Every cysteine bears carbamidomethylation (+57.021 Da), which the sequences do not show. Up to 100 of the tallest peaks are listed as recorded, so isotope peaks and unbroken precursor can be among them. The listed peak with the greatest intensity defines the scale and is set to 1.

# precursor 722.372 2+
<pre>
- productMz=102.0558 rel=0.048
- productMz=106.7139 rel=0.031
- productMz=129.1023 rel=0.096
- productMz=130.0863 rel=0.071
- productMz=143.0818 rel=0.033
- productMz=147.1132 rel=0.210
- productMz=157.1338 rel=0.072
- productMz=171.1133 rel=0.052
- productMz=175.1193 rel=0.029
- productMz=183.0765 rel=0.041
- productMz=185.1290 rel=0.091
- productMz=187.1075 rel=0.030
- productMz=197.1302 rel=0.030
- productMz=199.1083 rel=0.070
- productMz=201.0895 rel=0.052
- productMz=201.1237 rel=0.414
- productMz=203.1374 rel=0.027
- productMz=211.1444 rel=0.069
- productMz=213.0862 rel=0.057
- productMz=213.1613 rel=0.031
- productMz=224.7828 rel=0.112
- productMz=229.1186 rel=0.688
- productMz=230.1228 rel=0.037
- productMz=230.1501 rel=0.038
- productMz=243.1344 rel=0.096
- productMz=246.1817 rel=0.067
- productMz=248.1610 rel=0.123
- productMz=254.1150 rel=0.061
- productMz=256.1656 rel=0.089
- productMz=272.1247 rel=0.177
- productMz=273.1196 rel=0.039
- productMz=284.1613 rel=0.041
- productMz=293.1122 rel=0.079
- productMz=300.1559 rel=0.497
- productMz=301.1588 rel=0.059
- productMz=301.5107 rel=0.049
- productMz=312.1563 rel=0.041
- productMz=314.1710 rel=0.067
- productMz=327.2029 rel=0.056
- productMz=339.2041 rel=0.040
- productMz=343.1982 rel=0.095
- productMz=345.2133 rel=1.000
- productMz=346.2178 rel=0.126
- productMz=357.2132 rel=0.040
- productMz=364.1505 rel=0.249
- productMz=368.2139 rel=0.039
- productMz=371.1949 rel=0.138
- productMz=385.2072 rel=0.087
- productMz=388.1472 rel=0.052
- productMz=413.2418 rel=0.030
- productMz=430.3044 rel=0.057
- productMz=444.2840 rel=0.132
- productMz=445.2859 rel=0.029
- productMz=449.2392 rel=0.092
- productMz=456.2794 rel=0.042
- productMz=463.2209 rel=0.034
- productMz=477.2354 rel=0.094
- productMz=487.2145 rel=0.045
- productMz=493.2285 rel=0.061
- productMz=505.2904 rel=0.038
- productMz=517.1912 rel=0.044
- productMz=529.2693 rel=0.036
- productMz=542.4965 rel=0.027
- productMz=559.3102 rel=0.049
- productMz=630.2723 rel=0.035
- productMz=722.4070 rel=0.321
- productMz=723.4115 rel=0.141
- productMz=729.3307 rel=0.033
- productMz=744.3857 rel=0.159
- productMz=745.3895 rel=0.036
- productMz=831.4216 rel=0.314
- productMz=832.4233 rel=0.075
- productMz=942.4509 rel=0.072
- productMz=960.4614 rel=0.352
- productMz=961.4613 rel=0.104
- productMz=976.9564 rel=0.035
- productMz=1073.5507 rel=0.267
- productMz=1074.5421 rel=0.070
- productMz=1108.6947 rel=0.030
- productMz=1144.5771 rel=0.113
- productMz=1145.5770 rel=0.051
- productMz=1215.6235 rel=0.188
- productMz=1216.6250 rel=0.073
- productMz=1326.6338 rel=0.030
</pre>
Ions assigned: 102.0558 = imm E; 129.1023 = y_1-H2O; 130.0863 = y_1-NH3; 143.0818 = AA internal; 147.1132 = y_1; 157.1338 = AL-CO internal; 171.1133 = PT-CO internal; 185.1290 = AL internal; 197.1302 = VP internal; 199.1083 = PT internal; 201.1237 = a_2; 229.1186 = b_2; 230.1228 = b_2 isotope; 230.1501 = y_2-H2O; 243.1344 = LE internal; 248.1610 = y_2; 254.1150 = EAA-H2O internal; 256.1656 = AAL internal; 272.1247 = EAA internal; 273.1196 = SGQ internal; 300.1559 = b_3; 301.1588 = b_3 isotope; 312.1563 = DVP internal; 314.1710 = ALE internal; 327.2029 = y_3-H2O; 343.1982 = a_4; 345.2133 = y_3; 346.2178 = y_3 isotope; 371.1949 = b_4; 385.2072 = EAAL internal; 388.1472 = SGQD internal; 444.2840 = y_4; 445.2859 = y_4 isotope; 559.3102 = y_5; 744.3857 = y_7; 745.3895 = y_7 isotope; 831.4216 = y_8; 832.4233 = y_8 isotope; 942.4509 = y_9-H2O; 960.4614 = y_9; 961.4613 = y_9 isotope; 1073.5507 = y_10; 1144.5771 = y_11; 1145.5770 = y_11 isotope; 1215.6235 = y_12; 1216.6250 = y_12 isotope
Rank 1: VEAALESGQDVPTK
Posterior probability: 0.99
Alternatives: none in contention
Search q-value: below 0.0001 | Order not shown by the fragments: V1-E2, G8-Q9

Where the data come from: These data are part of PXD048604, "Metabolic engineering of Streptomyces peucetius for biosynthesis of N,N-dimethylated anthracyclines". The sample is from Streptomyces peucetius subsp. caesius. The peptides result from digestion with trypsin. Peptides were fragmented with HCD and the spectra were recorded on Q Exactive HF.